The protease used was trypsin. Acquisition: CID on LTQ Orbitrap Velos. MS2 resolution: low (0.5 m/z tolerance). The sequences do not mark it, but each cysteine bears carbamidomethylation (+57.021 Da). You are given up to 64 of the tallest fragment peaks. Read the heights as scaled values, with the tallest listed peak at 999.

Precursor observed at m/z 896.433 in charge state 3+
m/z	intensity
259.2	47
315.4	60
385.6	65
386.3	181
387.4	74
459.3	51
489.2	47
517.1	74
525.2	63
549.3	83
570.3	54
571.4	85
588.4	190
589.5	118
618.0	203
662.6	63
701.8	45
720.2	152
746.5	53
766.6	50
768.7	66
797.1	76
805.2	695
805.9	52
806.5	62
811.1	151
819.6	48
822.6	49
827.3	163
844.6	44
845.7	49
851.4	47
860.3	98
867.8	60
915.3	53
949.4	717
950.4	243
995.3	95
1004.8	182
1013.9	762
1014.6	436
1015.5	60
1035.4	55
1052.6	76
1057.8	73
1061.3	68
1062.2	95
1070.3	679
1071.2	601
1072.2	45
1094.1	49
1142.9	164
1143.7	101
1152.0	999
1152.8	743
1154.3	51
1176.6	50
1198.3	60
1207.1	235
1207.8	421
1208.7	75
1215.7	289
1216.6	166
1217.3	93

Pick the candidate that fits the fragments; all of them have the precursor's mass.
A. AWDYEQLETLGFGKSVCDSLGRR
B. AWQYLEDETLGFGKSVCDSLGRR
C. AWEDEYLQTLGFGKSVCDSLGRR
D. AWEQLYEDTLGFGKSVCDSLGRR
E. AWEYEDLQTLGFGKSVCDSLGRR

AWQYLEDETLGFGKSVCDSLGRR, listed as B. b and y ions matched: 10 for A, 17 for B, 11 for C, 12 for D and 12 for E.

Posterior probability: 99%
Identified fragments: y(5) at 588.4 | y(11) 2+ at 618.0 | y(13) 2+ at 720.2 | y(15) 2+ at 827.3 | y(17) 2+ at 949.4 | y(18) 2+ at 1013.9 | y(19) 2+ at 1070.3 | y(20) 2+ at 1152.0 | y(21) 2+ at 1215.7 | b(3) at 386.3 | b(4) at 549.3 | b(8) at 1035.4 | b(19) 2+ at 1094.1 | y(5)-H2O at 570.3 | y(5)-NH3 at 571.4 | b(14)-H2O 2+ or y(21) 3+ at 811.1